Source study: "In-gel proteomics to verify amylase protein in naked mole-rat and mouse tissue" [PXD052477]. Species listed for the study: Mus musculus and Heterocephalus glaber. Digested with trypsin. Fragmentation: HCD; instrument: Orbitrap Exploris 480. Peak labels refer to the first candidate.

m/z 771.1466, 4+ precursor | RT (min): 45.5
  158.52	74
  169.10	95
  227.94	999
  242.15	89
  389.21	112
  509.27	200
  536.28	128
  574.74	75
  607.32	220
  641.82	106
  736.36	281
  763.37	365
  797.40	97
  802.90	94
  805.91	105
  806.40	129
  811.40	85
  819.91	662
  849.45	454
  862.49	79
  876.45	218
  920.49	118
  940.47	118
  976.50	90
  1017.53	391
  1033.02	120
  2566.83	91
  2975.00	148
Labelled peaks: y4 389.21, y5 +F 536.28, y6 +A 607.32, y7 +E 736.36, y8 +L 849.45, y9 +A 920.49, y10 +P 1017.53, y10²⁺ 509.27, b12²⁺ 641.82, b14²⁺ +DQ 763.37, b15²⁺ +I 819.91, b16²⁺ +I 876.45, b17²⁺ +Q 940.47, b19²⁺ +AN 1033.02, b15-NH3²⁺ 811.40, int PA 169.10, int QI 242.15
Candidates:
  KDNPNANKGTLEDQIIQANPALEAFGNAK (fairly high)
Error: +1.5 ppm; Intensity explained: 66%; Bonds covered: 12 of 28; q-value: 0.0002